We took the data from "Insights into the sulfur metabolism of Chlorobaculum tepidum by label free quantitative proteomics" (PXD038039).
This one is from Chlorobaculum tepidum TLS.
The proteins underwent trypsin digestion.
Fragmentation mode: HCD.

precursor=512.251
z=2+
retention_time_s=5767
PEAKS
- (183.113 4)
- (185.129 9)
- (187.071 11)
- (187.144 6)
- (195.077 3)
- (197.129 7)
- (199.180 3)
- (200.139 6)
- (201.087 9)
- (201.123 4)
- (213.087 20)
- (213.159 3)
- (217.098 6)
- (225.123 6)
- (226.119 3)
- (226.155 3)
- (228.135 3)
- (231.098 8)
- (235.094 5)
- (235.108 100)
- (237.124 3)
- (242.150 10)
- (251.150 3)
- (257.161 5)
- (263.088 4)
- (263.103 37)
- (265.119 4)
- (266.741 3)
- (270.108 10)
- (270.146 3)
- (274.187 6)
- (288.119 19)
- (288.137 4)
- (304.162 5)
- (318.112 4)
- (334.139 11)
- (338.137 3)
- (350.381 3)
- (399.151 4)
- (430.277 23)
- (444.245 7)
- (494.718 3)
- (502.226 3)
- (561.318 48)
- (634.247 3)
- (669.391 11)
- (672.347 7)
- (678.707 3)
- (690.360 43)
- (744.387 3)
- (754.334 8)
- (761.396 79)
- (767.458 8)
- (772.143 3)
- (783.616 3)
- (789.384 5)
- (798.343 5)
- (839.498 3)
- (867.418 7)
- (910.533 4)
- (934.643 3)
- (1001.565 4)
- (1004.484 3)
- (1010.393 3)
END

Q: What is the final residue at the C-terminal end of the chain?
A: Residue: arginine (R).

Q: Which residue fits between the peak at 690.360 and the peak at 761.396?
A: A gap of 71.036 fits alanine (A), residue mass 71.037.

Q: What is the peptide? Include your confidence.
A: DFAEMGVVR [very high]

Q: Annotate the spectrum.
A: {"235.108": "a(2)", "761.396": "y(7)", "561.318": "y(5)", "690.360": "y(6)", "263.103": "b(2)", "430.277": "y(4)", "334.139": "b(3)", "201.087": "int. AE", "672.347": "y(6)-H2O", "274.187": "y(2)", "257.161": "y(2)-NH3", "288.137": "int. MGV", "318.112": "int. EMG"}